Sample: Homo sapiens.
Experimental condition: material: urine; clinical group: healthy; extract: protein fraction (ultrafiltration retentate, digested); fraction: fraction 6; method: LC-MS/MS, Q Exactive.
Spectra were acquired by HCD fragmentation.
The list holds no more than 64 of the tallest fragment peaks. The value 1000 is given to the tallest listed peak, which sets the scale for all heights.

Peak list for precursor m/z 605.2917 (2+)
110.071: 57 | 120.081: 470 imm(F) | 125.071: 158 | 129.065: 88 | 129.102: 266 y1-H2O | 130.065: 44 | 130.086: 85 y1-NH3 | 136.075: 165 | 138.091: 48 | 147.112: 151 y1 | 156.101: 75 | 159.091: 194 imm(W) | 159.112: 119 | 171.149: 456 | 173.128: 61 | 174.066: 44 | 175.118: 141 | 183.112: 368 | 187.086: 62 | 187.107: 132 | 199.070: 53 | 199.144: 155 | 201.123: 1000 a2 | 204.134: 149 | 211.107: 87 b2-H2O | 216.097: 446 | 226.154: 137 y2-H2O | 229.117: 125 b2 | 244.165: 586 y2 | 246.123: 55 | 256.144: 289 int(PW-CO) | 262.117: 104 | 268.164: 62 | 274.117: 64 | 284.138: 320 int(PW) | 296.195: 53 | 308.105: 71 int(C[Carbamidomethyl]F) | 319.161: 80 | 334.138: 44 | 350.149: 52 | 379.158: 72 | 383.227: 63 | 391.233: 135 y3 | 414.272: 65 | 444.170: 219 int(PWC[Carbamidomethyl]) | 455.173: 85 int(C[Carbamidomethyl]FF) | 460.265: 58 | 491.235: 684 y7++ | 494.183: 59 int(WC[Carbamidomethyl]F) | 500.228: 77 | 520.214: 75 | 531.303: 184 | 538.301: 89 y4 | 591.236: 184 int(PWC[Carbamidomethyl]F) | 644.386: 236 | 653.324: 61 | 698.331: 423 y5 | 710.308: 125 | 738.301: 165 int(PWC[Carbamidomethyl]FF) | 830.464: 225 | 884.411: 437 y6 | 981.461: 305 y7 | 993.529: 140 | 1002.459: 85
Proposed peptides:
- EVPWC[Carbamidomethyl]FFPK (99%)
Modified residues: carbamidomethylation on C5; Observed mass: 1208.569 Da; Residues whose order the peaks leave open: E1-V2